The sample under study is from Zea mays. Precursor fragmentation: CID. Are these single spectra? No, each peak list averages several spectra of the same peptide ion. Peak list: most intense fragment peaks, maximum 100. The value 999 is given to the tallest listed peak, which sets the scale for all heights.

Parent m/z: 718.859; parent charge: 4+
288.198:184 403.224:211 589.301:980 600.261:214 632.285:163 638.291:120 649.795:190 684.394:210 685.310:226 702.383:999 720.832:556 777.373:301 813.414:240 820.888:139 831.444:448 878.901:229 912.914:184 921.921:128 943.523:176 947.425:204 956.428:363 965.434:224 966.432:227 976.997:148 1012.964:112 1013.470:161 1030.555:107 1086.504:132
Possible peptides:
1. GGAWDPHNHNLVAAISDSSLQLWDLR - 0.90
Elemental formula: C127H190N38O39
Identified fragments: 288.198 (y2+) | 403.224 (y3+) | 589.301 (y4+) | 600.261 (b11++) | 649.795 (b12++) | 685.310 (b13++) | 702.383 (y5+) | 720.832 (b14++) | 777.373 (b15++) | 813.414 (y6-NH3+) | 820.888 (b16++) | 912.914 (b18-H2O++) | 921.921 (b18++) | 943.523 (y7+) | 956.428 (b19-H2O++) | 965.434 (b19++) | 1012.964 (b20-H2O++) | 1013.470 (b20-NH3++) | 1030.555 (y8+)